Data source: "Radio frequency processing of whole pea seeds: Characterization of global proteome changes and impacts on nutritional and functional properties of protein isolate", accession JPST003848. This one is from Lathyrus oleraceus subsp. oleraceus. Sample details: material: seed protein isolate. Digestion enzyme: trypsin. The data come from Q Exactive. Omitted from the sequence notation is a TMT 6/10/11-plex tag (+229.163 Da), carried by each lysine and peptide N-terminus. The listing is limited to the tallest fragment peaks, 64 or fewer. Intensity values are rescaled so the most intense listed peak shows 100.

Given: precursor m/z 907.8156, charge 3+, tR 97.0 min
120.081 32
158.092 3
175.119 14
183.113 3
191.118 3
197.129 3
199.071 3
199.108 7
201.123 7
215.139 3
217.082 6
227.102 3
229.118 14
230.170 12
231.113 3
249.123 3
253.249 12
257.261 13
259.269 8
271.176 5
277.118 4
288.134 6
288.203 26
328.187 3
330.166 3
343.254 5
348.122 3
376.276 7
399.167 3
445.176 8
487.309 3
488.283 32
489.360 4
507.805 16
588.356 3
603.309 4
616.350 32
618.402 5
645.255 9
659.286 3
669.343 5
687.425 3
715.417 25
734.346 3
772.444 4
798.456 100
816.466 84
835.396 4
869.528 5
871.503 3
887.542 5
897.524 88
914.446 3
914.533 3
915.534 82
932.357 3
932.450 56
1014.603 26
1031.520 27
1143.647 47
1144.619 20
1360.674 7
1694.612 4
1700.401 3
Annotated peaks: 175.119 y1, 288.203 y2, 488.283 y4, 603.309 y5, 734.346 y6, 835.396 y7, 932.450 y8, 1031.520 y9, 1360.674 y12, 343.254 b1, 487.309 b3, 616.350 b4, 715.417 b5, 816.466 b6, 915.534 b7, 1014.603 b8, 1143.647 b9, 158.092 y1-NH3, 271.176 y2-NH3, 914.446 y8-H2O, 798.456 b6-H2O, 897.524 b7-H2O, 588.356 a4, 687.425 a5, 887.542 a7, 183.113 int VT-H2O, 197.129 int VP, 199.071 int SE-H2O, 199.108 int PT, 201.123 int VT, 217.082 int SE, 229.118 int EV, 249.123 int EF-CO, 277.118 int EF, 328.187 int VVE, 330.166 int EVT, 348.122 int TMD, 445.176 int PTMD, 645.255 int PTMDAE, 120.081 imm. F, 230.170 whole tag
Suggested sequence: IGSEVTVVEFASEIVPTMDAEIR
Certainty: confident, 99%
Other candidates: nothing close
Modifications: only the fixed ones
Calculated mass: 2720.4145 Da
Precursor mass error: +3.8 ppm
Backbone bonds with an ion: 17 of 22
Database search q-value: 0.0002
Protein: Dihydrolipoyl dehydrogenase, mitochondrial (LPD, P31023)
Protein positions: 230-252
Order not shown by the fragments: G2-S3, F10-A11, S12-I14, A20-E21